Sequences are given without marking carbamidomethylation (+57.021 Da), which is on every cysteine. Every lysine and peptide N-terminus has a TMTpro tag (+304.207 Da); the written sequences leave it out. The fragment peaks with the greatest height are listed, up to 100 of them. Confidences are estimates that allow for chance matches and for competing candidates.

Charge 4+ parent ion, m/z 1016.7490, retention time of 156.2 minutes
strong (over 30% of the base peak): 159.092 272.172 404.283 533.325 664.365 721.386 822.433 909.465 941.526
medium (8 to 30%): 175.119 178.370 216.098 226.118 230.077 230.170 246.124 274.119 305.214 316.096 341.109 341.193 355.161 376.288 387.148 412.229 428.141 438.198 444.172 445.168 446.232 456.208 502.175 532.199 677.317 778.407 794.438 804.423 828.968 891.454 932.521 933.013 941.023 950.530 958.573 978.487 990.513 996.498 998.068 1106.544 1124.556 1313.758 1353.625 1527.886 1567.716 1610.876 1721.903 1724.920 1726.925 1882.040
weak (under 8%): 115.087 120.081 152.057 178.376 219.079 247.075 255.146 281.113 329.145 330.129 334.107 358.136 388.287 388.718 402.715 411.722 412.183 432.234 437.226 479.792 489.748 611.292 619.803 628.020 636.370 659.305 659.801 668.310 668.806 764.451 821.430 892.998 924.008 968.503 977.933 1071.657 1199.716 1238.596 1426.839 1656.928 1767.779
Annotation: Imm-W 159.092, y1 175.119, int(SQ) 216.098, int(MS) 219.079, int(PQ) 226.118, int(ND) 230.077, int(SW-CO) 246.124, int(DM) 247.075, y2-NH3 255.146, y2 272.172, int(SW) 274.119, whole tag 305.214, int(DMS-H2O) 316.096, int(NDV) 329.145, int(DVD) 330.129, int(DMS) 334.107, y3-H3PO4 341.193, int(PQE) 355.161, int(QND) 358.136, a1 376.288, b1 404.283, y4-H3PO4 412.229, int(NDVD) 444.172, int(SQND) 445.168, int(PQET) 456.208, y6-H3PO4 2+ 479.792, b2 533.325, a3 636.370, b3 664.365, b4 721.386, y11-H3PO4 2+ 764.451, a5 794.438, b5-H2O 804.423, b5 822.433, y12-H3PO4 2+ 828.968, b6-H2O 891.454, y13-H3PO4 2+ 892.998, b6 909.465, y14-H3PO4 2+ 941.526, y6-H3PO4 958.573, a7 968.503, b7-H2O 978.487, y14 2+ 990.513, b7 996.498, y15-H3PO4 2+ 998.068, y7-H3PO4 1071.657, b8-H2O 1106.544, b8 1124.556, y8-H3PO4 1199.716, b9 1238.596, y9-H3PO4 1313.758, b10 1353.625, y10-H3PO4 1426.839, y11-H3PO4 1527.886, b12 1567.716, y12-H3PO4 1656.928, b14-H2O 1767.779, y14-H3PO4 1882.040
Leading candidate: VEMGTSSQNDVDMSWIPQETLNQINKAS[Phospho]PR
Conf.: confident
Runners-up: none in contention
Elemental formula: C157[13C]14H278N43[15N]4O60PS2
Precursor mass error: -0.2 ppm
Explained intensity: 75%
Cleavages seen: 14 of 29
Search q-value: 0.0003
From protein: Translocon-associated protein subunit alpha (Ssr1, Q9CY50)
Protein positions: 241-270
Organism: Mus musculus
Measured neutral mass: 4062.967 Da

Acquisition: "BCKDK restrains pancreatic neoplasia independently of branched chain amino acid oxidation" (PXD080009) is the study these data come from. Sample source (organism): Mus musculus. Pancreas ground under liquid nitrogen, lysed with SDC, S-trap tryptic digestion, TMTpro 16-plex labelling, Fe-NTA phosphopeptide enrichment, nanoLC Orbitrap Fusion Lumos with FAIMS, DDA hrMS2. Sample details: material: pancreas tissue; extract: phosphopeptide enrichment (Fe-NTA). Cleavage enzyme: trypsin. Spectra were acquired by HCD fragmentation; the instrument was Orbitrap Fusion Lumos.